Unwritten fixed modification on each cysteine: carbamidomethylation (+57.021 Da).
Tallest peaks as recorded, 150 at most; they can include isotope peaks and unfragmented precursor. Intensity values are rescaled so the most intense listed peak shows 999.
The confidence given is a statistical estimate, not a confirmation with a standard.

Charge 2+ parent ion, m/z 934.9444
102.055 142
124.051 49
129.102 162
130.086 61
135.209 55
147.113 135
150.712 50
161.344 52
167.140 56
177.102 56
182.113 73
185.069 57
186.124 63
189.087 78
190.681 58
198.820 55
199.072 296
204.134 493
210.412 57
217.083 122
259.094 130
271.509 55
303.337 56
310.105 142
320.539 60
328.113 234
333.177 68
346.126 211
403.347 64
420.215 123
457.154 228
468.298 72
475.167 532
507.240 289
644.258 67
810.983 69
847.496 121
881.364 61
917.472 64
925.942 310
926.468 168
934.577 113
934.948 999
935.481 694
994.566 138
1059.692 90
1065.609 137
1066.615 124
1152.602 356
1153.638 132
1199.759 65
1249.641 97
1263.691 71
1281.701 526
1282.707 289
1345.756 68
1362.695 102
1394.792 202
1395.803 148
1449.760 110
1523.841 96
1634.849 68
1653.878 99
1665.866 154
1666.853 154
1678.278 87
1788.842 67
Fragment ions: y_1+ at 147.113 | y_2+ at 204.134 | y_3+ at 333.177 | y_4+ at 420.215 | y_5+ at 507.240 | y_11+ at 1152.602 | b_2+ at 217.083 | b_3+ at 346.126 | b_4+ at 475.167 | y_1-H2O+ at 129.102 | y_1-NH3+ at 130.086 | y_2-H2O+ at 186.124 | b_2-H2O+ at 199.072 | b_3-H2O+ at 328.113 | b_4-H2O+ at 457.154 | a_1+ at 102.055 | a_2+ at 189.087 | precursor-H2O++ at 925.942 | precursor++ at 934.948 | internal EE at 259.094
Putative peptide: [Acetyl]-SSEEIESAFRALSSEGK - almost certain, 99%
Modifications: acetylation on the N-terminus
Precursor error: -3.1 ppm
Matched intensity: 48%
Backbone bonds with an ion: 9 of 16
Protein: Spectrin alpha chain, non-erythrocytic 1 (SPTAN1, Q13813)
Protein positions: 2405-2421
Taxon: Homo sapiens

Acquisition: Species: Homo sapiens. The protease used was trypsin. The fragments were produced by HCD.